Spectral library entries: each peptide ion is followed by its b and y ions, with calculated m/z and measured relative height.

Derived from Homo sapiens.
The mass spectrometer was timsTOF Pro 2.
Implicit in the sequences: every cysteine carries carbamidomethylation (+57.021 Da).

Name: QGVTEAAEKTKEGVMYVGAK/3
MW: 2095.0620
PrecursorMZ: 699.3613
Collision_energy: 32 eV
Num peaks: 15
275.171 47 y3
285.156 27 b3
374.240 30 y4
541.289 45 y10 2+
591.813 76 y11 2+
655.860 35 y12 2+
668.344 47 y6
755.900 46 y14 2+
791.419 100 y15 2+
824.433 91 y8
906.464 45 y17 2+
953.476 61 y9
955.998 39 y18 2+
984.509 49 y19 2+
1081.571 78 y10

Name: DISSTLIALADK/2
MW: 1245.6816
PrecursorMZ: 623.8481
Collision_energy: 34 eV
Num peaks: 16
229.118 36 b2
262.140 51 y2
316.150 6 b3
333.177 11 y3
403.182 16 b4
446.261 51 y4
504.230 18 b5
517.298 31 y5
617.314 27 b6
630.382 50 y6
730.398 11 b7
743.466 37 y7
844.514 39 y8
914.519 6 b9
931.546 29 y9
1018.578 100 y10

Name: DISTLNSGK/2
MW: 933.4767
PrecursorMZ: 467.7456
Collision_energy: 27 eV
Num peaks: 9
229.118 17 b2
291.166 10 y3
316.150 9 b3
405.209 17 y4
518.293 17 y5
530.282 10 b5
619.341 25 y6
706.373 100 y7
819.457 2 y8

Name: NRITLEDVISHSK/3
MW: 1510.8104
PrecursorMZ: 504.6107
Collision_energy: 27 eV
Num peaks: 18
271.151 28 b2
286.164 48 y5 2+
384.235 43 b3
393.211 61 y7 2+
457.733 40 y8 2+
458.236 63 y4
485.283 35 b4
571.314 56 b10 2+
571.320 34 y5
598.367 100 b5
670.388 29 y6
727.410 29 b6
785.415 26 y7
842.437 77 b7
914.458 32 y8
941.505 13 b8
1054.589 18 b9
1141.621 29 b10

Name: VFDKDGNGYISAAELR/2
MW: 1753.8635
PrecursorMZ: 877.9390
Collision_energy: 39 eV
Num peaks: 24
247.144 44 b2
288.203 45 y2
417.246 29 y3
488.283 38 y4
490.266 33 b4
559.320 22 y5
605.293 48 b5
646.352 100 y6
662.314 33 b6
759.436 36 y7
776.357 39 b7
833.379 18 b8
922.499 43 y8
979.521 48 y9
996.442 33 b9
1093.564 35 y10
1109.526 9 b10
1150.585 36 y11
1196.558 22 b11
1265.612 22 y12
1267.595 8 b12
1338.632 9 b13
1393.707 34 y13
1508.734 19 y14

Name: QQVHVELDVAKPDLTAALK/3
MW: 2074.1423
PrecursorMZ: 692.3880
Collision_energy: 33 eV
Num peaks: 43
257.124 14 b2
260.197 12 y2
331.234 12 y3
356.193 9 b3
361.185 10 b6 2+
402.271 7 y4
414.745 38 y8 2+
475.241 23 b8 2+
478.792 28 y9 2+
493.252 21 b4
503.319 10 y5
514.311 9 y10 2+
524.775 14 b9 2+
560.293 6 b10 2+
563.845 18 y11 2+
592.320 15 b5
616.403 13 y6
621.359 12 y12 2+
624.341 14 b11 2+
672.867 6 b12 2+
677.901 9 y13 2+
721.363 7 b6
730.381 9 b13 2+
731.430 9 y7
742.422 11 y14 2+
791.956 18 y15 2+
828.483 100 y8
834.447 7 b7
860.486 21 y16 2+
872.965 6 b16 2+
908.484 13 b17 2+
910.020 33 y17 2+
949.474 14 b8
956.578 7 y9
965.026 9 b18 2+
974.049 1 y18 2+
1027.615 7 y10
1048.542 13 b9
1119.579 13 b10
1126.683 7 y11
1241.710 2 y12
1247.674 4 b11
1483.837 1 y14

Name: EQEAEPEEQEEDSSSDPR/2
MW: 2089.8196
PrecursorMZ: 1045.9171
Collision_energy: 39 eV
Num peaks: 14
258.108 89 b2
272.172 70 y2
458.188 100 b4
474.231 82 y4
561.263 68 y5
587.231 33 b5
763.322 13 y7
892.364 48 y8
942.369 11 b8
1021.407 40 y9
1149.465 10 y10
1278.508 13 y11
1504.603 43 y13
1633.646 22 y14

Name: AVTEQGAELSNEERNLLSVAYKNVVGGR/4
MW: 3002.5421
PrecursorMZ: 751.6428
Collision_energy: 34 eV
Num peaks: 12
388.230 67 y4
401.203 81 b4
529.262 51 b5
531.806 60 y10 2+
631.864 100 y12 2+
657.320 30 b7
729.437 39 y7
871.421 68 b16 2+
892.500 86 y8
952.521 64 y17 2+
963.537 90 y9
1053.059 57 y19 2+

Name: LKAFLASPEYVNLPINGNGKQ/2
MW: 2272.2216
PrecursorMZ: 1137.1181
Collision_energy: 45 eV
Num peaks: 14
446.236 100 y4
460.292 51 b4
503.257 49 y5
573.376 79 b5
617.300 26 y6
644.413 85 b6
731.445 83 b7
827.437 27 y8
940.521 51 y9
957.540 88 b9
1054.564 36 y10
1120.604 75 b10
1153.632 35 y11
1542.791 59 y14

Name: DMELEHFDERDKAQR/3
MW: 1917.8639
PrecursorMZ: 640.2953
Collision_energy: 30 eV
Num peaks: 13
374.215 38 y3
376.117 40 b3
451.744 61 y7 2+
489.201 24 b4
509.257 100 y8 2+
582.791 50 y9 2+
617.337 27 y5
651.321 75 y10 2+
651.775 50 b10 2+
715.842 50 y11 2+
772.384 63 y12 2+
836.906 39 y13 2+
1017.398 45 b8

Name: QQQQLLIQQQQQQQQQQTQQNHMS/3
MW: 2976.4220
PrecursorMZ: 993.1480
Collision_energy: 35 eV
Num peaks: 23
385.183 34 b3
513.242 30 b4
615.270 57 y10 2+
616.251 43 y5
626.326 57 b5
739.410 66 b6
743.329 44 y12 2+
845.357 40 y7
852.494 100 b7
871.387 58 y14 2+
935.416 23 y15 2+
973.416 9 y8
980.552 18 b8
999.446 41 y16 2+
1063.475 46 y17 2+
1101.474 31 y9
1108.611 30 b9
1120.017 37 y18 2+
1176.559 9 y19 2+
1229.533 36 y10
1236.670 24 b10
1297.130 38 y21 2+
1364.728 17 b11

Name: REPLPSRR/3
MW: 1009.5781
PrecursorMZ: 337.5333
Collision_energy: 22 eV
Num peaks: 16
258.156 50 y4 2+
286.151 26 b2
314.698 41 y5 2+
363.224 100 y6 2+
383.204 35 b3
418.252 25 y3
418.741 19 b7 2+
427.746 49 y7 2+
496.288 63 b4
515.305 86 y4
593.341 15 b5
628.389 25 y5
680.373 8 b6
725.442 15 y6
836.474 20 b7
854.484 17 y7